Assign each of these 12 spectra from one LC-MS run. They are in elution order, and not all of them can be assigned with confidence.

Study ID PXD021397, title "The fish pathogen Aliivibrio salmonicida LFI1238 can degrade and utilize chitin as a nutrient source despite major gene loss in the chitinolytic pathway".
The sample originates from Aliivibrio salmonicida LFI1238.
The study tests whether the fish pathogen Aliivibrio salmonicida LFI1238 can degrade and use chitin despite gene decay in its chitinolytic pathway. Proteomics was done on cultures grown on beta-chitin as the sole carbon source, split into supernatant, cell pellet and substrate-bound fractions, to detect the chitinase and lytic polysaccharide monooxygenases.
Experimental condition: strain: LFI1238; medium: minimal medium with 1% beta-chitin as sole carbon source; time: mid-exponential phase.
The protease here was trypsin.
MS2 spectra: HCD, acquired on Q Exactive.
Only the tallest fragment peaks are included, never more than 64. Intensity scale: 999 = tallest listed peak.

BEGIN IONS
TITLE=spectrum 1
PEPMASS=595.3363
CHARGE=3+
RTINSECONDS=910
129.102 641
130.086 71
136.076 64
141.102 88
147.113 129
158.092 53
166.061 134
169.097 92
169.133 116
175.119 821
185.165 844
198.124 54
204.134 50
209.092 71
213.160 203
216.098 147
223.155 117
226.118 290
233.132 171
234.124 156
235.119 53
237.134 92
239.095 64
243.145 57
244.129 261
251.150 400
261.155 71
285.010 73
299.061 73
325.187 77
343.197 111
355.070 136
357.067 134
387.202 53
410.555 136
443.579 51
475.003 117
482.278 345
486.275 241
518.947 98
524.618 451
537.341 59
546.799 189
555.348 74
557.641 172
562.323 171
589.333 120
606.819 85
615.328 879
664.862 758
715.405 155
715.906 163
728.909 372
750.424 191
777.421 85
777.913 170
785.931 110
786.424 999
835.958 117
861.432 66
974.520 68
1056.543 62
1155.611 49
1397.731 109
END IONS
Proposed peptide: LVN[Deamidated]KVHEGRPHILDR
Reliability: 0.99
Could also be: none close
PTMs: deamidation on N3; Error: +1.0 ppm; Share of listed intensity explained: 65%; Protein's organism: Aliivibrio salmonicida; Measured neutral mass: 1782.987 Da
Ions assigned: 175.12 (y1); 750.42 (y6); 482.28 (y8++); 546.80 (y9++); 615.33 (y10++); 664.86 (y11++); 728.91 (y12++); 486.28 (y12+++); 786.42 (y13++); 524.62 (y13+++); 835.96 (y14++); 557.64 (y14+++); 213.16 (b2); 555.35 (b5); 158.09 (y1-NH3); 606.82 (y10-NH3++); 777.42 (y13-H2O++); 777.91 (y13-NH3++); 537.34 (b5-H2O); 185.17 (a2); 589.33 (precursor-H2O+++); 223.16 (internal HI-CO); 235.12 (internal PH); 237.13 (internal VH); 244.13 (internal N[Deamidated]K); 251.15 (internal HI); 343.20 (internal VN[Deamidated]K)

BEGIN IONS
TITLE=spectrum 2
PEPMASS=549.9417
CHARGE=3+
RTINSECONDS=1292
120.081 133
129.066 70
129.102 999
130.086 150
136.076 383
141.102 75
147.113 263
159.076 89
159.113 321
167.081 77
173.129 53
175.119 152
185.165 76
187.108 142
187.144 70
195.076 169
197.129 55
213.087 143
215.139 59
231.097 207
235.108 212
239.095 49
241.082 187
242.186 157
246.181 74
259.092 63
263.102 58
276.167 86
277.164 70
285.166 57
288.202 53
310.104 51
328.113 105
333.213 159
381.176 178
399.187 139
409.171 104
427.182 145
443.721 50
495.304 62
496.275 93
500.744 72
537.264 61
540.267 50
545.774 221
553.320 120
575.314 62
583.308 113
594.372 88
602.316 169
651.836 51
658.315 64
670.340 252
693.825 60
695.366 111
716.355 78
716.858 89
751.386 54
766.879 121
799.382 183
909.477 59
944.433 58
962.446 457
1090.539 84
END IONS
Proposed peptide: EESVIKYESSYSVK
Reliability: 0.99
Could also be: none close
PTMs: none; Error: -0.4 ppm; Share of listed intensity explained: 61%; Protein's organism: Aliivibrio salmonicida; Measured neutral mass: 1646.803 Da; Cleavage: one end was not made by the enzyme
Ions assigned: 147.11 (y1); 246.18 (y2); 333.21 (y3); 496.28 (y4); 583.31 (y5); 670.34 (y6); 799.38 (y7); 962.45 (y8); 1090.54 (y9); 545.77 (y9++); 602.32 (y10++); 695.37 (y12++); 259.09 (b2); 129.10 (y1-H2O); 130.09 (y1-NH3); 944.43 (y8-H2O); 537.26 (y9-NH3++); 241.08 (b2-H2O); 328.11 (b3-H2O); 427.18 (b4-H2O); 540.27 (b5-H2O); 231.10 (a2); 159.11 (internal SV-CO); 187.11 (internal SV); 242.19 (internal IK); 136.08 (imm Y)

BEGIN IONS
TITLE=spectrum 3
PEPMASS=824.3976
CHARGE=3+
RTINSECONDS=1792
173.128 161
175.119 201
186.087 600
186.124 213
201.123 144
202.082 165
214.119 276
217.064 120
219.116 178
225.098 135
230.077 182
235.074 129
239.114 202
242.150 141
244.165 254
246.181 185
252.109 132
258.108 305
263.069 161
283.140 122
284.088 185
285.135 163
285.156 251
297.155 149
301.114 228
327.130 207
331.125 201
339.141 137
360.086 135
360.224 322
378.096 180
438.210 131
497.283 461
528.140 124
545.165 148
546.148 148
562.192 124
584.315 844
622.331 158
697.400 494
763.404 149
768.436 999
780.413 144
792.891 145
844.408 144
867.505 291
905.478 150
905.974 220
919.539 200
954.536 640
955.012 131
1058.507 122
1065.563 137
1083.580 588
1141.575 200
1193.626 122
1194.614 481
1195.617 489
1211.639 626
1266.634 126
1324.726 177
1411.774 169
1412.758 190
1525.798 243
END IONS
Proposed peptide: ANDN[Deamidated]M[Oxidation]VANVNSIQESVALSHNVK
Reliability: 0.45
Could also be: ANDNM[Oxidation]VANVNSIQESVALSHNVK via the M+1 peak (0.30); ANDNM[Oxidation]VAN[Deamidated]VNSIQESVALSHNVK (0.20)
Protein's organism: Aliivibrio salmonicida; Measured neutral mass: 2470.171 Da
Ions assigned, taking the likeliest candidate: 246.18 (y2); 360.22 (y3); 497.28 (y4); 584.32 (y5); 697.40 (y6); 768.44 (y7); 867.51 (y8); 954.54 (y9); 1083.58 (y10); 1211.64 (y11); 1324.73 (y12); 1525.80 (y14); 763.40 (y14++); 905.48 (y17++); 955.01 (y18++); 186.09 (b2); 301.11 (b3); 1065.56 (y10-H2O); 1193.63 (y11-H2O); 1194.61 (y11-NH3); 284.09 (b3-NH3); 545.17 (b5-H2O); 546.15 (b5-NH3); 173.13 (internal SI-CO); 186.12 (internal NV-CO); 201.12 (internal SI); 202.08 (internal NS); 214.12 (internal NV); 225.10 (internal SH); 230.08 (internal ND); 235.07 (internal N[Deamidated]M[Oxidation]-CO); 242.15 (internal IQ); 252.11 (internal HN); 258.11 (internal QE); 263.07 (internal N[Deamidated]M[Oxidation]); 285.16 (internal VAN); 339.14 (internal SHN); 378.10 (internal DN[Deamidated]M[Oxidation]); 438.21 (internal SHNV); 905.97 (y17++ M+1); 1195.62 (y11-NH3 M+1)

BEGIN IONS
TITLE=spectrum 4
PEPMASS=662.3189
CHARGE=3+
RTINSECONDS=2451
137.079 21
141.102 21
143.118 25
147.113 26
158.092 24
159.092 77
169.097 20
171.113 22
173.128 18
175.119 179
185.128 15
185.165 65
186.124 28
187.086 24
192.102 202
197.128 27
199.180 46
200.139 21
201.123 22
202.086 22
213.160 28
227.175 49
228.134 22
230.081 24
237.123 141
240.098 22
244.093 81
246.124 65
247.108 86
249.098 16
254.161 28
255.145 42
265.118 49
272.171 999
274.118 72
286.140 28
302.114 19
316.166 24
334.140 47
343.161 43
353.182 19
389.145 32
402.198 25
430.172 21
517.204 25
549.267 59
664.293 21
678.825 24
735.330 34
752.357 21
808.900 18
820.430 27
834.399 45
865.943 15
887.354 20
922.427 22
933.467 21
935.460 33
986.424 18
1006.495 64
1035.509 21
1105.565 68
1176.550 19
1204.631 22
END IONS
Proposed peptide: YTSWDQVVADFK[Carbamidomethyl]TDPR
Reliability: 0.65
Could also be: YTSWDQVVADFKTD[Carbamidomethyl]PR (0.05); other (0.30)
Positional isomers that this scan does not fully resolve.
Measured neutral mass: 1983.935 Da
Ions assigned, taking the likeliest candidate: 175.12 (y1); 272.17 (y2); 820.43 (y6); 935.46 (y7); 1006.50 (y8); 1105.57 (y9); 1204.63 (y10); 265.12 (b2); 158.09 (y1-NH3); 254.16 (y2-H2O); 255.15 (y2-NH3); 247.11 (b2-H2O); 334.14 (b3-H2O); 237.12 (a2); 143.12 (internal VA-CO); 171.11 (internal VA); 200.14 (internal QV-CO); 228.13 (internal QV); 244.09 (internal DQ); 246.12 (internal SW-CO); 274.12 (internal SW); 286.14 (internal VAD); 302.11 (internal WD); 343.16 (internal DQV); 389.15 (internal SWD); 402.20 (internal K[Carbamidomethyl]TD); 430.17 (internal WDQ); 517.20 (internal SWDQ); 549.27 (internal DFK[Carbamidomethyl]T); 159.09 (imm W)

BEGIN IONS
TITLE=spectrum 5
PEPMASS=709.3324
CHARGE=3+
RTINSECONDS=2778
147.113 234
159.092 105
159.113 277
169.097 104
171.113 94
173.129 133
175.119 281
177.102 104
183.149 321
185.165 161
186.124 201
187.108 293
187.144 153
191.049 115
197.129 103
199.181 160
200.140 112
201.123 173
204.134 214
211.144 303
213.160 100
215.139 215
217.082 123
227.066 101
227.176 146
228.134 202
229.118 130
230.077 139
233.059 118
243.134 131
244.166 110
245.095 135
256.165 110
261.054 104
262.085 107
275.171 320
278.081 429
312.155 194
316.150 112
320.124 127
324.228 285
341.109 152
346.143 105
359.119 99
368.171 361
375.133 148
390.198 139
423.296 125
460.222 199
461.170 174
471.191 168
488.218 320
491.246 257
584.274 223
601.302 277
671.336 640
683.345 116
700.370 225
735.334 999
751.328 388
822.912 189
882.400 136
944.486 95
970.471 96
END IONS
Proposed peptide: M[Dioxidation]NPLLVSVEDNFPM[Oxidation]TDAGK
Reliability: 0.85
Could also be: other (0.15)
PTMs: dioxidation on M1 and oxidation on M14; Error: +2.2 ppm; Share of listed intensity explained: 56%; Protein's organism: Aliivibrio salmonicida; Measured neutral mass: 2124.975 Da
Ions assigned: 147.11 (y1); 204.13 (y2); 275.17 (y3); 390.20 (y4); 491.25 (y5); 735.33 (y7); 368.17 (y7++); 882.40 (y8); 278.08 (b2); 375.13 (b3); 488.22 (b4); 601.30 (b5); 700.37 (b6); 186.12 (y2-H2O); 187.11 (y2-NH3); 671.34 (y7-CH4SO); 261.05 (b2-NH3); 471.19 (b4-NH3); 584.27 (b5-NH3); 683.35 (b6-NH3); 460.22 (a4); 316.15 (internal SVE); 324.23 (internal PLL); 341.11 (internal EDN-H2O); 346.14 (internal PM[Oxidation]T); 359.12 (internal EDN); 423.30 (internal PLLV); 461.17 (internal PM[Oxidation]TD)

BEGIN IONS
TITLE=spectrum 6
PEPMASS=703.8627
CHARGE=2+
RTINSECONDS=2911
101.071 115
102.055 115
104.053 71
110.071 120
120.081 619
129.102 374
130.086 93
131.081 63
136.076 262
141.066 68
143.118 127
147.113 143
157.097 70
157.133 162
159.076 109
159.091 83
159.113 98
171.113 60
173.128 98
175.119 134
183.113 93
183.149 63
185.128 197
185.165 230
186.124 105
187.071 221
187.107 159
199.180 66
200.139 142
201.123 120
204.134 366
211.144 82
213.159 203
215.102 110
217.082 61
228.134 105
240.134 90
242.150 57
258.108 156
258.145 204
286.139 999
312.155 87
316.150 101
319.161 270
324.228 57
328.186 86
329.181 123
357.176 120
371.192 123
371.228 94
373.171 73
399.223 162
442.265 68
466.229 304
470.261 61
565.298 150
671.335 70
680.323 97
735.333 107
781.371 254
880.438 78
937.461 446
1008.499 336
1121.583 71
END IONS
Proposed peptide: ADVLAGVTDVFN[Deamidated]GK
Reliability: 0.99
Could also be: none close
PTMs: deamidation on N12; Error: +1.4 ppm; Share of listed intensity explained: 76%; Protein's organism: Aliivibrio salmonicida; Measured neutral mass: 1405.711 Da
Ions assigned: 147.11 (y1); 204.13 (y2); 319.16 (y3); 466.23 (y4); 565.30 (y5); 680.32 (y6); 781.37 (y7); 880.44 (y8); 937.46 (y9); 1008.50 (y10); 1121.58 (y11); 187.07 (b2); 286.14 (b3); 399.22 (b4); 470.26 (b5); 129.10 (y1-H2O); 130.09 (y1-NH3); 186.12 (y2-H2O); 187.11 (y2-NH3); 159.08 (a2); 258.15 (a3); 371.23 (a4); 442.27 (a5); 157.10 (internal GV); 157.13 (internal LA-CO); 173.13 (internal VT-CO); 183.11 (internal VT-H2O); 185.13 (internal LA); 185.17 (internal VL-CO); 201.12 (internal VT); 213.16 (internal VL); 215.10 (internal DV); 217.08 (internal TD); 228.13 (internal AGV); 242.15 (internal LAG); 316.15 (internal VTD); 328.19 (internal DVL); 329.18 (internal AGVT); 373.17 (internal GVTD); 120.08 (imm F)

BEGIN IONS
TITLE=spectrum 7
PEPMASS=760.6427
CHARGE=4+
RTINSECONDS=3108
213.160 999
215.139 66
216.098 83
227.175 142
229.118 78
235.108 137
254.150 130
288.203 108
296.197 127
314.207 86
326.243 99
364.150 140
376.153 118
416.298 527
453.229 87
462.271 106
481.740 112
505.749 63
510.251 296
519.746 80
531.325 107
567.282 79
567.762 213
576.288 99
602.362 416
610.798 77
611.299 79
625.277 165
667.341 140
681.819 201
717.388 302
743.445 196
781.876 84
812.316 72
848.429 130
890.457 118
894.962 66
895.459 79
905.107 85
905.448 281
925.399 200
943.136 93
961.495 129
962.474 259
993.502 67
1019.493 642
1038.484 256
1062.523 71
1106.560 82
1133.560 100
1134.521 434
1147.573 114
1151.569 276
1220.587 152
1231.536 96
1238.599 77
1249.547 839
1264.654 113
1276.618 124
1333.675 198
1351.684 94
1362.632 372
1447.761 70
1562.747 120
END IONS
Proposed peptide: VILSASQEGDHILLSIIDDGGGMDADKLR via the M+1 peak
Reliability: 0.98
Could also be: none close
PTMs: none; Share of listed intensity explained: 66%; Protein's organism: Aliivibrio salmonicida; Measured neutral mass: 3038.542 Da (M+1 peak)
Ions assigned: 288.20 (y2); 416.30 (y3); 531.33 (y4); 602.36 (y5); 717.39 (y6); 848.43 (y7); 905.45 (y8); 453.23 (y8++); 962.47 (y9); 481.74 (y9++); 1019.49 (y10); 510.25 (y10++); 1134.52 (y11); 567.76 (y11++); 1249.55 (y12); 625.28 (y12++); 1362.63 (y13); 681.82 (y13++); 1562.75 (y15); 781.88 (y15++); 894.96 (y17++); 905.11 (y26+++); 213.16 (b2); 326.24 (b3); 1231.54 (y12-H2O); 216.10 (internal SQ); 227.18 (internal IL); 229.12 (internal ID); 296.20 (internal ILS-H2O); 314.21 (internal ILS); 895.46 (y17++ M+1)

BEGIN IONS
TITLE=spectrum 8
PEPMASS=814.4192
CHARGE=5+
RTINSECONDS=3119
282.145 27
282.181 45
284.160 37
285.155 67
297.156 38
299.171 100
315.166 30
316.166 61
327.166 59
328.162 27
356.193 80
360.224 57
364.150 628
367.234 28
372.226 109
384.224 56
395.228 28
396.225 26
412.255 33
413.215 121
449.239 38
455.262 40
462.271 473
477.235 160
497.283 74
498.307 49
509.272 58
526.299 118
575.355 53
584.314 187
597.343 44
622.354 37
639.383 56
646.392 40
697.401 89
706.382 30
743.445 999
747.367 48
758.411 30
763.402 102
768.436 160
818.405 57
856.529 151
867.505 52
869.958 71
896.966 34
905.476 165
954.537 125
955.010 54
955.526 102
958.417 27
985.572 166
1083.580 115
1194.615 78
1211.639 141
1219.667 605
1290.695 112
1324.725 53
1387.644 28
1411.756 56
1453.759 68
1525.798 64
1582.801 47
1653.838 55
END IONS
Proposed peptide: NIQGIISTLQAQSEKANDNMVANVNSIQESVALSHNVK via the M+3 peak
Reliability: 0.30
Could also be: NIQGIISTLQAQSEKANDN[Deamidated]MVANVNSIQESVALSHNVK via the M+2 peak (0.25); NIQGIISTLQAQSEKAN[Deamidated]DNMVANVNSIQESVALSHNVK via the M+2 peak (0.25); NIQGIISTLQ[Deamidated]AQSEKANDNMVANVNSIQESVALSHNVK via the M+2 peak (0.05)
The extra dalton could be deamidation or an isotope peak.
Protein's organism: Aliivibrio salmonicida; Measured neutral mass: 4067.060 Da (M+3 peak)
Ions assigned, taking the likeliest candidate: 360.22 (y3); 497.28 (y4); 584.31 (y5); 697.40 (y6); 768.44 (y7); 867.51 (y8); 954.54 (y9); 1083.58 (y10); 1211.64 (y11); 1324.73 (y12); 1411.76 (y13); 706.38 (y13++); 1525.80 (y14); 763.40 (y14++); 509.27 (y14+++); 869.96 (y16++); 905.48 (y17++); 955.01 (y18++); 356.19 (b3); 413.22 (b4); 526.30 (b5); 639.38 (b6); 1194.62 (y11-NH3); 896.97 (y17-NH3++); 622.35 (b6-NH3); 498.31 (a5); 285.16 (internal VAN); 297.16 (internal NSI-H2O); 299.17 (internal IQG); 315.17 (internal NSI); 328.16 (internal QAQ); 384.22 (internal VANV); 412.26 (internal IQGI)

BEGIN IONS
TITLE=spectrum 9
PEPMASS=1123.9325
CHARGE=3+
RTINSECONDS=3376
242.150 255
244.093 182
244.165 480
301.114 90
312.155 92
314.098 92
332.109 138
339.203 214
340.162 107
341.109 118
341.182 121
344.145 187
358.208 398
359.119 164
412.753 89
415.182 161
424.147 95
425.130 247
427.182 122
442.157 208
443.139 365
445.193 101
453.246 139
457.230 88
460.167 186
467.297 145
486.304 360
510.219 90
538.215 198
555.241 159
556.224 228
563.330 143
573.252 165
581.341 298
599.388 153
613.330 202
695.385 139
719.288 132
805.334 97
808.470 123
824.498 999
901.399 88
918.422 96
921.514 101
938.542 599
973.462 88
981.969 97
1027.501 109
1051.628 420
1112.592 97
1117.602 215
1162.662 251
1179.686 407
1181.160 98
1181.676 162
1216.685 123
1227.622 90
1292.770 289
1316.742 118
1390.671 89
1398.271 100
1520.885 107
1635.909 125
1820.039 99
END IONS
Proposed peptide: QDDTLYSIAKDQGIALDDLLQLNPQIKNPK via the M+2 peak
Reliability: 0.99
Could also be: none close
PTMs: none; Share of listed intensity explained: 81%; Protein's organism: Aliivibrio salmonicida; Measured neutral mass: 3368.776 Da (M+2 peak)
Ions assigned: 244.17 (y2); 358.21 (y3); 486.30 (y4); 599.39 (y5); 824.50 (y7); 412.75 (y7++); 938.54 (y8); 1051.63 (y9); 1179.69 (y10); 1292.77 (y11); 1520.89 (y13); 1635.91 (y14); 1820.04 (y16); 1181.16 (y21++); 1216.69 (y22++); 1316.74 (y24++); 1398.27 (y25++); 244.09 (b2); 359.12 (b3); 460.17 (b4); 573.25 (b5); 981.97 (b18++); 341.18 (y3-NH3); 921.51 (y8-NH3); 1162.66 (y10-NH3); 341.11 (b3-H2O); 442.16 (b4-H2O); 443.14 (b4-NH3); 555.24 (b5-H2O); 556.22 (b5-NH3); 719.29 (b6-NH3); 805.33 (b7-H2O); 918.42 (b8-H2O); 973.46 (b18-NH3++); 242.15 (internal LQ); 301.11 (internal DQG); 314.10 (internal DDT-H2O); 332.11 (internal DDT); 339.20 (internal PQI); 340.16 (internal NPQ); 344.15 (internal LDD); 415.18 (internal ALDD); 445.19 (internal DDTL); 453.25 (internal QLNP); 457.23 (internal LDDL); 467.30 (internal PQIK); 581.34 (internal PQIKN)

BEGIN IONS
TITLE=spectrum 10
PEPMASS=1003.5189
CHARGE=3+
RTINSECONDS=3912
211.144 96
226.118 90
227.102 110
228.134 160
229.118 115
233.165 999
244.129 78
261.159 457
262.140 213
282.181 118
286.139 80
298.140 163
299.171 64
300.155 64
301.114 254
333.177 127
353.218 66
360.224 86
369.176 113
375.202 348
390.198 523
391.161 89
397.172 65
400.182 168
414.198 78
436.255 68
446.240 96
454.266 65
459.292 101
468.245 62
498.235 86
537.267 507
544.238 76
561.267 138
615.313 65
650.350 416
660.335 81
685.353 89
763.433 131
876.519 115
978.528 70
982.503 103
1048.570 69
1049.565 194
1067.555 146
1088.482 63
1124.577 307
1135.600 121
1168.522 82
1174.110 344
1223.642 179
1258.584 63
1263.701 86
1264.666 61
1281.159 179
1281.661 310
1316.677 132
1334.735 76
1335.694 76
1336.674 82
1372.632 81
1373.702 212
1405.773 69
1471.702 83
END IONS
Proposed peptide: FLNADVVNGILERTEAESGDIILFGADK via the M+2 peak
Reliability: 0.99
Could also be: none close
PTMs: none; Share of listed intensity explained: 76%; Protein's organism: Aliivibrio salmonicida; Measured neutral mass: 3007.535 Da (M+2 peak)
Ions assigned: 262.14 (y2); 333.18 (y3); 390.20 (y4); 537.27 (y5); 650.35 (y6); 763.43 (y7); 876.52 (y8); 1048.57 (y10); 1135.60 (y11); 982.50 (y18++); 1067.56 (y20++); 1124.58 (y21++); 1174.11 (y22++); 1223.64 (y23++); 1281.16 (y24++); 1316.68 (y25++); 1373.70 (y26++); 261.16 (b2); 375.20 (b3); 446.24 (b4); 561.27 (b5); 660.34 (b6); 244.13 (y2-H2O); 544.24 (b5-NH3); 233.17 (a2); 228.13 (internal LN); 229.12 (internal DI); 286.14 (internal ADV); 299.17 (internal LNA); 301.11 (internal NAD); 391.16 (internal FGAD); 400.18 (internal NADV); 414.20 (internal LNAD); 1049.57 (y10 M+1); 1281.66 (y24++ M+1)

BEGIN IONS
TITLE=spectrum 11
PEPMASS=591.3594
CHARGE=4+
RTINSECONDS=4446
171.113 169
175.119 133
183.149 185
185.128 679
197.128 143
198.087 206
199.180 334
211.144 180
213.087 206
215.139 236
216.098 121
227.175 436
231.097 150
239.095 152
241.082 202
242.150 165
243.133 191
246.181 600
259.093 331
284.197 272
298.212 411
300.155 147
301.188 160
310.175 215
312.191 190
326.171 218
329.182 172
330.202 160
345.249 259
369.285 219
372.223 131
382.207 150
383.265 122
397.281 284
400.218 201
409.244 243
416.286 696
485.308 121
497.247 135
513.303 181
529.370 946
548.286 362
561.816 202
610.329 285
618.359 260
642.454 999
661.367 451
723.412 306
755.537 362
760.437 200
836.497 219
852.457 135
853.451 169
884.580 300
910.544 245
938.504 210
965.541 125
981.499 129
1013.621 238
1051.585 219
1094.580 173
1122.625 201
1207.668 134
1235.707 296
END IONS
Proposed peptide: LAGSALLQRPDLIEEILLAVVK via the M+1 peak
Reliability: 0.99
Could also be: none close
PTMs: none; Share of listed intensity explained: 70%; Protein's organism: Aliivibrio salmonicida; Measured neutral mass: 2361.408 Da (M+1 peak)
Ions assigned: 246.18 (y2); 345.25 (y3); 416.29 (y4); 529.37 (y5); 642.45 (y6); 755.54 (y7); 884.58 (y8); 1013.62 (y9); 185.13 (b2); 242.15 (b3); 329.18 (b4); 400.22 (b5); 513.30 (b6); 910.54 (b9); 1122.63 (b11); 561.82 (b11++); 1235.71 (b12); 618.36 (b12++); 382.21 (b5-H2O); 301.19 (a4); 372.22 (a5); 485.31 (a6); 171.11 (internal AV); 198.09 (internal AGS-H2O); 199.18 (internal LL-CO); 213.09 (internal PD); 215.14 (internal IE-CO); 216.10 (internal AGS); 227.18 (internal LL); 231.10 (internal EE-CO); 241.08 (internal EE-H2O); 243.13 (internal IE); 259.09 (internal EE); 284.20 (internal LAV); 298.21 (internal ALL); 326.17 (internal PDL); 383.27 (internal LAVV); 397.28 (internal LLAV); 497.25 (internal QRPD)

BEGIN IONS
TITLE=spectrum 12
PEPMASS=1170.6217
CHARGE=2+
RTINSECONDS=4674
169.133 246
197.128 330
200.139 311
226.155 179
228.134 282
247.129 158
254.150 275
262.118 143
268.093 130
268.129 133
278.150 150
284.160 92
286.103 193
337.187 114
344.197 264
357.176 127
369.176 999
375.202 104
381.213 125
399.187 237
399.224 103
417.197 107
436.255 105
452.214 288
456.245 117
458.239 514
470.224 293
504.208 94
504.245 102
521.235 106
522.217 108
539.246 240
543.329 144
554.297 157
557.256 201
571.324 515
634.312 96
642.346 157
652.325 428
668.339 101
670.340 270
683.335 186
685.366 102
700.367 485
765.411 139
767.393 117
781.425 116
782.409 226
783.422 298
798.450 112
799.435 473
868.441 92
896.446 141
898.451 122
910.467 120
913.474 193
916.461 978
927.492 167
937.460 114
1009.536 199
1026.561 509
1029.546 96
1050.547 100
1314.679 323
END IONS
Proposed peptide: NIPVFNLEVPTSLPGVDTSILD
Reliability: 0.90
Could also be: none close
PTMs: none; Error: +1.2 ppm; Share of listed intensity explained: 58%; Protein's organism: Aliivibrio salmonicida; Measured neutral mass: 2339.229 Da; Cleavage: one end was not made by the enzyme
Ions assigned: 247.13 (y2); 916.46 (y9); 1029.55 (y10); 1314.68 (y13); 228.13 (b2); 571.32 (b5); 685.37 (b6); 798.45 (b7); 927.49 (b8); 1026.56 (b9); 898.45 (y9-H2O); 554.30 (b5-NH3); 668.34 (b6-NH3); 781.43 (b7-NH3); 910.47 (b8-NH3); 1009.54 (b9-NH3); 200.14 (a2); 543.33 (a5); 254.15 (internal PGV); 344.20 (internal PVF); 357.18 (internal NLE); 369.18 (internal PGVD); 375.20 (internal FNL); 399.22 (internal PTSL); 417.20 (internal DTSI); 456.25 (internal NLEV); 458.24 (internal PVFN); 470.22 (internal PGVDT); 504.25 (internal FNLE); 557.26 (internal PGVDTS); 700.37 (internal PVFNLE)